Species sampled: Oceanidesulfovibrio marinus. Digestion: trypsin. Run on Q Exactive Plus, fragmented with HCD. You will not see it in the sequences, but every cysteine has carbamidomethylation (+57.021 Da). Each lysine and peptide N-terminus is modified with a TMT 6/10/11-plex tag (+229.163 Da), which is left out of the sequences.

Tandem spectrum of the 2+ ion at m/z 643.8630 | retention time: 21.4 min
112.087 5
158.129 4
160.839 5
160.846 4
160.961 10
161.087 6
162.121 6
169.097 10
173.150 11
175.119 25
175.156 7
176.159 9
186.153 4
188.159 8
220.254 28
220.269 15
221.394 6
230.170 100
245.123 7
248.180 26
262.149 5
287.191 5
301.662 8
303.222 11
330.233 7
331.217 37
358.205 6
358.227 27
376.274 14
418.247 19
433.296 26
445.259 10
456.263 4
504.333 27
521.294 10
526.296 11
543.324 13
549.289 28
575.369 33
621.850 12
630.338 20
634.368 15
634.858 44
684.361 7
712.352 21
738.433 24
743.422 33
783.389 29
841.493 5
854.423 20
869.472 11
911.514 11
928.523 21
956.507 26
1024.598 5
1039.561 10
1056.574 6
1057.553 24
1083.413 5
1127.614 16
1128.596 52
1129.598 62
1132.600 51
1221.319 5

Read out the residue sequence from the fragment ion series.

Precursor m/z = 643.8630, charge = 2+, neutral mass = 1285.711 Da.

Starting from water plus a proton (19.018), the y series reads from the C-terminus:
y1 376.274: +357.256 = K(+229.16)
y2 433.296: +57.022 = G
y3 504.333: +71.037 = A
y4 575.369: +71.036 = A
y5 738.433: +163.064 = Y
y6 869.472: +131.039 = M
y7 956.507: +87.035 = S
The whole peptide (MH+) lies 330.21 above the last y ion, matching T with the terminal +229.16

The b series goes from the N-terminus, and its starting value is a proton (1.007):
b1 331.217: +330.210 = T with the terminal +229.16
b2 418.247: +87.030 = S
b3 549.289: +131.042 = M
b4 712.352: +163.063 = Y
b5 783.389: +71.037 = A
b6 854.423: +71.034 = A
Mass difference, last b ion to MH+ minus H2O: 414.29 = a gap that could be G + K(+229.16)

With a calculated mass of 1285.711 Da, TSMYAAGK is the matched peptide.

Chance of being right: 99%
Peak assignments:
intact tag: 230.17
a1: 303.22
b1: 331.22
y1: 376.27
b2: 418.25
y2: 433.30
y3: 504.33
a3: 521.29
b3: 549.29
y4: 575.37
p-H2O^2+: 634.86
a4: 684.36
b4: 712.35
y5: 738.43
b5: 783.39
b6: 854.42
y6: 869.47
y7: 956.51